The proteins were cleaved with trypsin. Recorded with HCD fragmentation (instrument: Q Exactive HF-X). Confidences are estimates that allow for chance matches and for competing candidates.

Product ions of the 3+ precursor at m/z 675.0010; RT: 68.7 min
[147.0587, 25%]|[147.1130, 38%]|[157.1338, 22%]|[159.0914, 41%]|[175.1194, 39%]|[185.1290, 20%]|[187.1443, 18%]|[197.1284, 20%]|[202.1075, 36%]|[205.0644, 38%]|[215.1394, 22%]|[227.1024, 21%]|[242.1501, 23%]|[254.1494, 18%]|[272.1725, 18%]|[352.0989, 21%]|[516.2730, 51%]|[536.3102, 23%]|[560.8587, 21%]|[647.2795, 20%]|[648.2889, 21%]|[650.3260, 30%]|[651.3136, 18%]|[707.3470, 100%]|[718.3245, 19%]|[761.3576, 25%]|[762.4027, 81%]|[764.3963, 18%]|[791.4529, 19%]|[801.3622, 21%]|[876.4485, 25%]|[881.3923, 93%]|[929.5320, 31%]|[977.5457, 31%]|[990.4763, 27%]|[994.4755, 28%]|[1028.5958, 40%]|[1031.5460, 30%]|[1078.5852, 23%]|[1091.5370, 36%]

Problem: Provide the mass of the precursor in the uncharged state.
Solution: Subtract 1.00728 from the m/z and multiply the result by 3: 2021.981 Da.

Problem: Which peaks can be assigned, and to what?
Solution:
y6: 762.40
b2: 205.06
y1: 147.11
y9: 1091.54
y8: 990.48
y7: 876.45
y4: 536.31
b8-18: 801.36
b3: 352.10
b7: 718.32

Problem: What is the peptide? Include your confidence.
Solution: GM[+15.9949]M[+15.9949]PVVATLTNNPEFLEK
Confidence: very high, 99%
Competing matches: -

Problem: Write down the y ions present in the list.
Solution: y1, y4, y6, y7, y8 and y9.

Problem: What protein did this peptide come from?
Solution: Hydroperoxide bicyclase CYP5164A3, mitochondrial (HPB, D8LQS7), residues 315 to 332.